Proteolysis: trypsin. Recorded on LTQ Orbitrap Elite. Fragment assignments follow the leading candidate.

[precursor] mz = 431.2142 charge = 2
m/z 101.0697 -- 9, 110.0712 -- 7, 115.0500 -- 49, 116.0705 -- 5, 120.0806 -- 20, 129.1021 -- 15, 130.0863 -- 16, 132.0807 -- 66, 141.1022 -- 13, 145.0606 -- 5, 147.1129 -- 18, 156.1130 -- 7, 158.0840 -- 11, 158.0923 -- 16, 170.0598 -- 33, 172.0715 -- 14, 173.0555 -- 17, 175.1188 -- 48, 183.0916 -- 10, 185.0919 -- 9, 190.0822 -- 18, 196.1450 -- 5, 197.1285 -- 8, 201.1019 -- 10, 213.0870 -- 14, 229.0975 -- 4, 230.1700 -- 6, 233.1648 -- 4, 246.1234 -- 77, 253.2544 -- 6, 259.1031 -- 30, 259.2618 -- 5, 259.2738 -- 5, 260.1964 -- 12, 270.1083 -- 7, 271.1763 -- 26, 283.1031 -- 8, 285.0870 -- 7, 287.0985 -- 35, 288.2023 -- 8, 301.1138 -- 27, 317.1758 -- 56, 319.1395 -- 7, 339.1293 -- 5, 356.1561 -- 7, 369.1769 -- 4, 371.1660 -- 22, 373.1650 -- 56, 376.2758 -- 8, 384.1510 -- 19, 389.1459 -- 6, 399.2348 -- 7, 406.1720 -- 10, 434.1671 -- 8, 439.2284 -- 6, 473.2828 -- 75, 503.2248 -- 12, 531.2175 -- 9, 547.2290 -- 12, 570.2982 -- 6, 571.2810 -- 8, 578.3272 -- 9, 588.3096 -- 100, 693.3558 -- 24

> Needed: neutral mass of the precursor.
Subtract 1.00728 from the m/z and multiply the result by 2: 860.414 Da.

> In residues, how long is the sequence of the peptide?
7 amino acid residues.

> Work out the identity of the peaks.
175.1188	y1
288.2023	y2
473.2828	y4
588.3096	y5
389.1459	b3
158.0923	y1-NH3
271.1763	y2-NH3
399.2348	y3-NH3
570.2982	y5-H2O
571.2810	y5-NH3
246.1234	a2
301.1138	internal DGQ
101.0697	imm Q

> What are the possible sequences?
SWDGQLR, probability 0.90